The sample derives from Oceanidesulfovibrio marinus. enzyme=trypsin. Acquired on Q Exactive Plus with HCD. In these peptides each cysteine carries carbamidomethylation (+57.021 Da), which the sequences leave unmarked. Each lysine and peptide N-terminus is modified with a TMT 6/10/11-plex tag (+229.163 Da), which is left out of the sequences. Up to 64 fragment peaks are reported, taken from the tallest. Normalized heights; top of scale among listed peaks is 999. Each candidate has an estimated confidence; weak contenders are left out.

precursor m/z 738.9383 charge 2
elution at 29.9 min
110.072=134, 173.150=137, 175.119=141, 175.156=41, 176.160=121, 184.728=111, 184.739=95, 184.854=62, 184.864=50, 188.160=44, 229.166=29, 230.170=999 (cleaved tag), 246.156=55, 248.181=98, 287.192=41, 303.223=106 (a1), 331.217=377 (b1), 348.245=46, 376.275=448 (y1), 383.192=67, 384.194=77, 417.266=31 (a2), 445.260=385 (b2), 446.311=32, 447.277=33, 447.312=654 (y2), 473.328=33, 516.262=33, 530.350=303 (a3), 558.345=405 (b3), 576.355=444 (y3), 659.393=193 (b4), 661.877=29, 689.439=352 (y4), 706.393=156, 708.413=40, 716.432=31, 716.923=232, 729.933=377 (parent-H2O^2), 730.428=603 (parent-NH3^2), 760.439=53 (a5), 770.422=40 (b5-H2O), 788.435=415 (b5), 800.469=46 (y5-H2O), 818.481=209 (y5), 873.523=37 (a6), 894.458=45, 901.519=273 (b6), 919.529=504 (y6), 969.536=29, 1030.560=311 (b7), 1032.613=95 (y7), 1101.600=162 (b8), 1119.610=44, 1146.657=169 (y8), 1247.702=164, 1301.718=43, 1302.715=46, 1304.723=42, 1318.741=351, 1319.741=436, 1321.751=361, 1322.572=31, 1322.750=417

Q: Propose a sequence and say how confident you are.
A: TNITEIEAK
Certainty: 99%

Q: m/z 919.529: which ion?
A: The m/z 919.529 peak is y6, meaning the last 6 residues (TEIEAK), charge 1+.

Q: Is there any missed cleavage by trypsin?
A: No site was missed.

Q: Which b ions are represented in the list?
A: b1, b2, b3, b4, b5, b6, b7 and b8.

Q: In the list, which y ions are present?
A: y1, y2, y3, y4, y5, y6, y7 and y8.